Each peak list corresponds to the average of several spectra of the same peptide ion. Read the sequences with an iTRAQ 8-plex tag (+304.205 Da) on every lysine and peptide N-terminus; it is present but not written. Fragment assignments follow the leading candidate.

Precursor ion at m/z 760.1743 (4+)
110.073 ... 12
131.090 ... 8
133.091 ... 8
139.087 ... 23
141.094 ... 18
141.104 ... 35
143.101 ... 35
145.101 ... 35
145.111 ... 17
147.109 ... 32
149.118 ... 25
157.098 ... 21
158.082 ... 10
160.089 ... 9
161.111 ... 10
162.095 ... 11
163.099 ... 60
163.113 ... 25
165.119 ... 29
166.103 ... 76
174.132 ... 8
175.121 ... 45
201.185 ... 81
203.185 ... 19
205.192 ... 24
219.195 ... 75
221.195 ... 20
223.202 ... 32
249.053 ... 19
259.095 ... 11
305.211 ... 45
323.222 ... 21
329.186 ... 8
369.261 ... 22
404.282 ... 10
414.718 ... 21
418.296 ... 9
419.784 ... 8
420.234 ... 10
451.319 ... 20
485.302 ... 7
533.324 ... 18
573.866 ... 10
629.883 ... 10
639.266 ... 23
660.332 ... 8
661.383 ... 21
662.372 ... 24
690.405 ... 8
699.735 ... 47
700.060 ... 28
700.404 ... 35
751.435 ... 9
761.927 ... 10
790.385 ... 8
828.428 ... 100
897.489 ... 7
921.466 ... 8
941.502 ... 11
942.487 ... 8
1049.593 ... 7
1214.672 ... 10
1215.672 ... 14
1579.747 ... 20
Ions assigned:
175.121: y1 +R
660.332: y5
828.428: y7 +PA
414.718: y7++
941.502: y8 +I
1579.747: y14
790.385: y14++
369.261: b1++ +K
419.784: b2++ +T
485.302: b3++ +M
661.383: b10+++
699.735: b11+++ +D
639.266: internal PPVDDD
305.211: intact tag
700.060: b11+++ isotope
700.404: b11+++ 2nd isotope
Best candidate: KTMGKPPVDDDIPAEEQVR, probability 99%
Modified residues: only the fixed ones; Intensity explained: 31%; Bonds covered: 9 of 18

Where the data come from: The material is from Escherichia coli. The fragmentation method was HCD.